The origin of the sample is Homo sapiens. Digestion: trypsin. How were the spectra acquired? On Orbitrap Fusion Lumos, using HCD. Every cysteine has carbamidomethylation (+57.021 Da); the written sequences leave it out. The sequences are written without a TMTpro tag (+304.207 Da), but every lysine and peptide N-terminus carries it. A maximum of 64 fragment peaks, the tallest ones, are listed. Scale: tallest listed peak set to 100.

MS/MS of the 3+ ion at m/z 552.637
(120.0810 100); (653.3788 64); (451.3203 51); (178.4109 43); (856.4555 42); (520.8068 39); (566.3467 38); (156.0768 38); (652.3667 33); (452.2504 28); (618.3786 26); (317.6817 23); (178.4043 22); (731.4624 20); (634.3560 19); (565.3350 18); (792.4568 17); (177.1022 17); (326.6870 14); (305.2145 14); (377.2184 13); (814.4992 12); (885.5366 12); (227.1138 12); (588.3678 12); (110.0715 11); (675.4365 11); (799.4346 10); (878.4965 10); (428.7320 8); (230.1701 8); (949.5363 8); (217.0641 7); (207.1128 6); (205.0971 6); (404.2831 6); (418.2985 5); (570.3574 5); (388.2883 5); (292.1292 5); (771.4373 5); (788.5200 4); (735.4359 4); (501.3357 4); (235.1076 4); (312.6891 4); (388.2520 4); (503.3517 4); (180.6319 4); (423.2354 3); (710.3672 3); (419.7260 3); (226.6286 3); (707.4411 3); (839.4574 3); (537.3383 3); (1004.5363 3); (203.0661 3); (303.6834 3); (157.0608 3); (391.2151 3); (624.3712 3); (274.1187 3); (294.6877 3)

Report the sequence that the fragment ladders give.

The precursor is at m/z 552.637, its charge is 3+, and its neutral mass is 1654.889 Da.

The y-ion series, read from the C-terminus, with a start of 19.018 (water plus a proton):
y1 451.3203: +432.3025 = K(+304.21)
y2 566.3467: +115.0264 = D
y3 653.3788: +87.0321 = S
y ion 1004.5363: +351.1575 = a gap of unknown composition
From: last y ion; to: whole peptide (MH+); difference: 651.36 = a gap of unknown composition

Beginning at a proton (1.007), read the b ions from the N-terminus:
b1 452.2504: +451.2431 = M(+15.99) with the terminal +304.21
b2 565.3350: +113.0846 = L/I
b3 652.3667: +87.0317 = S
b4 799.4346: +147.0679 = F
b5 856.4555: +57.0209 = G

b 856.4555 plus y 653.3788 differs from the neutral mass plus two protons by 147.07 = F

The matching peptide is M[Oxidation]LSFGFSDK; 1654.889 Da is its calculated mass. The ladders do not distinguish L from I.

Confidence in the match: 0.99
Peak labels: y1+ +K (451.3203), y2+ +D (566.3467), y3+ +S (653.3788), y6+ +FGF (1004.5363), b1+ +M[Oxidation] (452.2504), b2+ +L (565.3350), b3+ +S (652.3667), b4+ +F (799.4346), b5+ +G (856.4555), y5-H2O+ (839.4574), b2-CH4SO+ (501.3357), b3-CH4SO+ (588.3678), b3-H2O+ (634.3560), b4-CH4SO+ (735.4359), b5-CH4SO+ (792.4568), a2+ (537.3383), a3+ (624.3712), a4+ (771.4373), int FG-CO (177.1022), int SD (203.0661), int FG (205.0971), int SF-CO (207.1128), int SF (235.1076), int SFG-H2O (274.1187), int SFG (292.1292), immonium F (120.0810), intact tag (305.2145)